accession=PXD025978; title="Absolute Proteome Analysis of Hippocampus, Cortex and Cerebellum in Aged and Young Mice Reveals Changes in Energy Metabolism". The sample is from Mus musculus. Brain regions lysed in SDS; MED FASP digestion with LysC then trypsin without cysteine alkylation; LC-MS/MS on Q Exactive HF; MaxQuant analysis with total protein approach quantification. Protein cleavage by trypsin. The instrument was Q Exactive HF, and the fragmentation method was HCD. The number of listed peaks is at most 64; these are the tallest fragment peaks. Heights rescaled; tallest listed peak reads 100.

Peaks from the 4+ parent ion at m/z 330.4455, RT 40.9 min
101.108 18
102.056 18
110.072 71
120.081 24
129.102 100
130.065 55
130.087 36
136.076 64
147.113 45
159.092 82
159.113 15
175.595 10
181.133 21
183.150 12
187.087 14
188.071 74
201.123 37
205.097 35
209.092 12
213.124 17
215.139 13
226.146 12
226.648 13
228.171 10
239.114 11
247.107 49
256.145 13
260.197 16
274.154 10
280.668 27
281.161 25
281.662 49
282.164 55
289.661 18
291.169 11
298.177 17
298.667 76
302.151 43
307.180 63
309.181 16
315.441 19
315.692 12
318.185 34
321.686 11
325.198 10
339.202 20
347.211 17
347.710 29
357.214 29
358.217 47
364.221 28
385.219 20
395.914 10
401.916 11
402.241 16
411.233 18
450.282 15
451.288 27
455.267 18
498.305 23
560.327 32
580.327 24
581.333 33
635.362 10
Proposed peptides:
* DLRLSVHTHLK 99%
Mods: none | Elemental formula: C58H99N19O16 | Matched intensity: 27% | Backbone bonds with an ion: 8 of 10 | Order taken from the database: S5-V6, T8-H9
Matched peaks:
147.113	y1 +K
260.197	y2 +L
635.362	y5 +HTH
318.185	y5++
364.221	y9+++
401.916	y10+++ +L
385.219	b3 +DLR
498.305	b4 +L
411.233	b7++ +SVH
129.102	y1-H2O
130.087	y1-NH3
309.181	y5-H2O++
201.123	a2
101.108	imm(K)
110.072	imm(H)